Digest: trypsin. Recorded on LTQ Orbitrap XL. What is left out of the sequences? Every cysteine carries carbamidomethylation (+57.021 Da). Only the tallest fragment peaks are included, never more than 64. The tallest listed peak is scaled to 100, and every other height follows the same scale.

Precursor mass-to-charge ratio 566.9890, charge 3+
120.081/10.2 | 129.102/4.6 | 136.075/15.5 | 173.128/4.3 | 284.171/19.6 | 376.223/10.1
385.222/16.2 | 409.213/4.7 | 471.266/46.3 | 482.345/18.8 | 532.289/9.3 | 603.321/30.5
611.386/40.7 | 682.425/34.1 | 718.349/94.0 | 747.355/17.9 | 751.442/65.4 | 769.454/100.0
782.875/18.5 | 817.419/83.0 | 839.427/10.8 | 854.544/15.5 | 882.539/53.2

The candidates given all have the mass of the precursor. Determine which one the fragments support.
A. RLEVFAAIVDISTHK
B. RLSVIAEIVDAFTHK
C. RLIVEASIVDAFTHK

C; RLIVEASIVDAFTHK.

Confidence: almost certain, 99%
Peak assignments:
- F immonium, 120.081
- y1-H2O, 129.102
- y2, 284.171
- b7-H2O(2+), 376.223
- y3, 385.222
- y7(2+), 409.213
- b4, 482.345
- y4, 532.289
- y5, 603.321
- b5, 611.386
- b6, 682.425
- y6, 718.349
- b7-H2O, 751.442
- b7, 769.454
- y7, 817.419
- a8, 854.544
- b8, 882.539